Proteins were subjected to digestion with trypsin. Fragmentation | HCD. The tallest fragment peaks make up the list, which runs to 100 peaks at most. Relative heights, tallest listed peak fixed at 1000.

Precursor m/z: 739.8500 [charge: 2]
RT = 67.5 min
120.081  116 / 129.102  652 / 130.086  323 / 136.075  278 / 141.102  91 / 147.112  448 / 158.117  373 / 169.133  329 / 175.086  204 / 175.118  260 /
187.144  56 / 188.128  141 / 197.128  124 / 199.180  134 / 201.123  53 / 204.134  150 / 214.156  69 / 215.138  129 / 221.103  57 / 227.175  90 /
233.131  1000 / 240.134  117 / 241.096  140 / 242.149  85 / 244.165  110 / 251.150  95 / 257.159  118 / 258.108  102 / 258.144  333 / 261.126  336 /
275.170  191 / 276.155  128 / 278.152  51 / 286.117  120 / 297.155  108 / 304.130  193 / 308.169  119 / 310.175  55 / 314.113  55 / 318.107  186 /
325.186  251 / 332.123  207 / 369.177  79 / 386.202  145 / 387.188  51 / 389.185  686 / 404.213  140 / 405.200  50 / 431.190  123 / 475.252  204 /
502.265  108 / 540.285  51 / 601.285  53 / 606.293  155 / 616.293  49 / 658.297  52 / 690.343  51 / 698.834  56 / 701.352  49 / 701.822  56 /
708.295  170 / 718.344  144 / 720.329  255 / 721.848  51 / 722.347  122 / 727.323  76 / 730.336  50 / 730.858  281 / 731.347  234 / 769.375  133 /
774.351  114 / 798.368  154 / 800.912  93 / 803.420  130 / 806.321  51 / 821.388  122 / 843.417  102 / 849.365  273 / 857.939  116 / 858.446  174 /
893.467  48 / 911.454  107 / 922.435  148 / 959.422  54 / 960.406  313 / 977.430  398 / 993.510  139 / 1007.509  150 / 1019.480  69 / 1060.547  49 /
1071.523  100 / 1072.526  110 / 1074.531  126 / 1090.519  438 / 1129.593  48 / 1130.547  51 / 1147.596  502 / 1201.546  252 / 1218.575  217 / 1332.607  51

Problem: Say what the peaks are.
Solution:
ion	m/z
y1 +K	147.112
y2 +Q	275.170
y3 +E	404.213
y4 +A	475.252
y5 +M	606.293
y6 +N	720.329
y7 +E	849.365
y8 +Q	977.430
y9 +I	1090.519
y10 +Q	1218.575
b2 +M[Oxidation]I	261.126
b3 +Q	389.185
b4 +I	502.265
b11	1332.607
y1-H2O	129.102
y1-NH3	130.086
y2-H2O	257.159
y2-NH3	258.144
y3-H2O	386.202
y3-NH3	387.188
y8-H2O	959.422
y8-NH3	960.406
y9-H2O	1072.526
y10-NH3	1201.546
y10-NH3^2	601.285
b2-CH4SO	197.128
b3-CH4SO	325.186
a2	233.131
parent-H2O^2	730.858
parent-NH3^2	731.347
IQ-CO internal	214.156
IQ internal	242.149
QE internal	258.108

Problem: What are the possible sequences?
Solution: M[Oxidation]IQIQENMAEQK, very high, 99%

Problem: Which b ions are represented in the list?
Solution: b2, b3, b4 and b11.

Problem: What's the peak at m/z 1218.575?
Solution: For m/z 1218.575, the assignment is y10: the last 10 residues (QIQENMAEQK), charge 1+.

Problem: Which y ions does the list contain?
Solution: y1, y2, y3, y4, y5, y6, y7, y8, y9 and y10.